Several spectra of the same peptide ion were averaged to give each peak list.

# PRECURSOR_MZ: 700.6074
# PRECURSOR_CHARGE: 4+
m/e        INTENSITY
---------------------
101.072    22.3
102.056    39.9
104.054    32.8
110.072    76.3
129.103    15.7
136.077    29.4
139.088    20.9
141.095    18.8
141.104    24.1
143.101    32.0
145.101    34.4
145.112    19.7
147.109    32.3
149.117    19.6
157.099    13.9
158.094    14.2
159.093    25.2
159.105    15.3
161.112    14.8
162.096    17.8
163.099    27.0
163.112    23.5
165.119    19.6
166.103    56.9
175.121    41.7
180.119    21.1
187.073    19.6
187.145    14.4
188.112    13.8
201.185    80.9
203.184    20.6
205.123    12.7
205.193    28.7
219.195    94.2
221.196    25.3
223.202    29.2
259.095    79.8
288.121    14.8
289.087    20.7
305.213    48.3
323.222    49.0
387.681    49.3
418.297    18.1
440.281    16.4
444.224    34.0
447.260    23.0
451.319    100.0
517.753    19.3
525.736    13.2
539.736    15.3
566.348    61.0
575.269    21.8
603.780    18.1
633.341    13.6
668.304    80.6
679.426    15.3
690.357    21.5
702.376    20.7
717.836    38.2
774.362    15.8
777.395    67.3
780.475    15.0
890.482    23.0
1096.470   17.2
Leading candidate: [+304.2054]-C[+57.0215]GHDLFDGEVINATGETLDK[+304.2054] (0.99)
PTMs: an iTRAQ 8-plex tag on the N-terminus, carbamidomethylation on C1 and an iTRAQ 8-plex tag on K20 | Molecular formula: C106[13C]14H191N31[15N]2O41S | Source protein: Thioredoxin 2 (trxC, P0AGG4) | Residues: 28-47 | Organism: Escherichia coli | Order not shown by the fragments: C1-D4, I11-E16
Fragment annotation: 451.319 y1, 566.348 y2, 679.426 y3, 780.475 y4, 774.362 b4, 387.681 b4++, 444.224 b5++, 517.753 b6++, 575.269 b7++, 603.780 b8++, 668.304 b9++, 717.836 b10++, 288.121 TGE internal, 102.056 E immonium, 110.072 H immonium, 305.213 tag ion

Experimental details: In terms of species, the sample is from Escherichia coli. The technique used to fragment the peptides was HCD.